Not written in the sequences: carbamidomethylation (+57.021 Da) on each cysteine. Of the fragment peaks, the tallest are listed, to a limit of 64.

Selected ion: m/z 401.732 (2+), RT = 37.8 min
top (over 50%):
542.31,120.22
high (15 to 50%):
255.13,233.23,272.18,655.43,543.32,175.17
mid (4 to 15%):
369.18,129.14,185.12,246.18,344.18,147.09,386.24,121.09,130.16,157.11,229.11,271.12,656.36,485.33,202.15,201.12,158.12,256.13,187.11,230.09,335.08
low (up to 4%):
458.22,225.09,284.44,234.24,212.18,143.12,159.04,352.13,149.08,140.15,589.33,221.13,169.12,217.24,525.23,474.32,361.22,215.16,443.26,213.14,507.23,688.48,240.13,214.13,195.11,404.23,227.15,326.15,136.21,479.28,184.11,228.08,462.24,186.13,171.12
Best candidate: FLGVNPR
Estimated probability: 99%
Other contenders: none
PTMs: none
Monoisotopic mass: 801.4497 Da
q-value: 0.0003
Organism: Mycolicibacterium smegmatis
Assignments:
| m/z | ion |
|---|---|
| 175.17 | y1 |
| 272.18 | y2 |
| 386.24 | y3 |
| 485.33 | y4 |
| 542.31 | y5 |
| 655.43 | y6 |
| 157.11 | y1-H2O |
| 255.13 | y2-NH3 |
| 369.18 | y3-NH3 |
| 233.23 | a2 |
| 543.32 | y5 iso1 |
| 656.36 | y6 iso1 |

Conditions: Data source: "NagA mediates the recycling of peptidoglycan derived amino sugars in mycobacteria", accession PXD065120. Sampled organism(s): Mycolicibacterium smegmatis. Sample conditions: material: whole cells; medium: Middlebrook 7H9; time: mid-exponential phase (OD600 0.8); genotype: wild type. Digest: trypsin. Which instrument? Orbitrap Fusion. Fragment masses are of low resolution, good to about 0.5 m/z.